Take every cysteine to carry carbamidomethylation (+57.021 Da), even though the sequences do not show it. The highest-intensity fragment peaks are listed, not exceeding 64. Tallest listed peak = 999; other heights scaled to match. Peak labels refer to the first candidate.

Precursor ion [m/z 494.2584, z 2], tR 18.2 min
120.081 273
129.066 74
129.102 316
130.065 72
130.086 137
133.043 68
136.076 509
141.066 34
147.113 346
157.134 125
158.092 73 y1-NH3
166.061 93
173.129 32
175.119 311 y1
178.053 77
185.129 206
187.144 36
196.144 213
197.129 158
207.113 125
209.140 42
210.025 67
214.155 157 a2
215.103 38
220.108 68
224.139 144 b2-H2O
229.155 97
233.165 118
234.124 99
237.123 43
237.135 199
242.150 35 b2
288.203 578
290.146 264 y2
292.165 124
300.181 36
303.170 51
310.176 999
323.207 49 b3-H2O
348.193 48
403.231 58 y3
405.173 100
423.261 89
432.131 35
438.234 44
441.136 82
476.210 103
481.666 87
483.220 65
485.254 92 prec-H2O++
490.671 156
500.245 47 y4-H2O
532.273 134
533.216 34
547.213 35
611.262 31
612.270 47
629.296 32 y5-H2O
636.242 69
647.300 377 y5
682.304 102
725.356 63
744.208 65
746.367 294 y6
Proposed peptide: QLVEDLDR
How sure: 0.95
PTMs: none | Chemical formula: C41H70N12O16 | Intensity explained: 22% | Bond coverage: 5 of 7 | Order not fixed by the main ion series: Q1-L2, E4-D5

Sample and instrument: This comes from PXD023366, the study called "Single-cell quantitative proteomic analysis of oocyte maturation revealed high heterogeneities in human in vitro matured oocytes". The biological material was derived from Homo sapiens. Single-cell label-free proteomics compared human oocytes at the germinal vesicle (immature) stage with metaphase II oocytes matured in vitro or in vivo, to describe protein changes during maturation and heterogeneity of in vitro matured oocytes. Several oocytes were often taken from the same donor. Sample conditions: material: oocyte (single cell); time: metaphase II; treatment: in vitro maturation. The protease here was trypsin. Fragmentation by HCD; spectra measured on Q Exactive HF.